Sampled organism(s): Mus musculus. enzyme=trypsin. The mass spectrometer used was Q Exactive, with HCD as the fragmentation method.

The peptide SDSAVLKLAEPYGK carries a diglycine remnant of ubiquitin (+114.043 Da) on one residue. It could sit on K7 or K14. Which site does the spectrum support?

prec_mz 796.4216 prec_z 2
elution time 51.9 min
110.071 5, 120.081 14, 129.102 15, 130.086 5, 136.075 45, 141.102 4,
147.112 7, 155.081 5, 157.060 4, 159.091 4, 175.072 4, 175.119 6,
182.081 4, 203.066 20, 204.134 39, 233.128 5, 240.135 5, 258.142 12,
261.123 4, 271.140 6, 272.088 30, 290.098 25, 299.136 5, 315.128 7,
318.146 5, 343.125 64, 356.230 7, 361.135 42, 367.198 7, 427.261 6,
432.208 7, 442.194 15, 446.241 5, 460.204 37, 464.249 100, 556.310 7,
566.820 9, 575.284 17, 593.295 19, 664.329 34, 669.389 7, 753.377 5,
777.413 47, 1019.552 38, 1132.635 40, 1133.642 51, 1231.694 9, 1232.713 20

Localization to K7 is in line with y2 at 204.134, y4 at 464.249 and y7 at 777.413; localization to K14 is not. The modified residue is K7: SDSAVLK[+114.0429]LAEPYGK.

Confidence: secure
Ions assigned:
ion	m/z
y4	464.25
b4-H2O	343.13
y9 M+1	1133.64
y7	777.41
imm(Y)	136.08
b4	361.14
y9	1132.64
y2	204.13
y8	1019.55
b5	460.20
y6	664.33
b3-H2O	272.09
b3	290.10
b2	203.07
y5	593.30
y5-H2O	575.28
b5-H2O	442.19
y1-H2O	129.10
y10	1231.69
y9^2+	566.82
y1	147.11
internal-LK[+114.0429]	356.23
internal-K[+114.0429]LAE	556.31
a5	432.21
y3	367.20
y1-NH3	130.09
internal-PY-CO	233.13
internal-PYG	318.15
y4-H2O	446.24
internal-PY	261.12
a2	175.07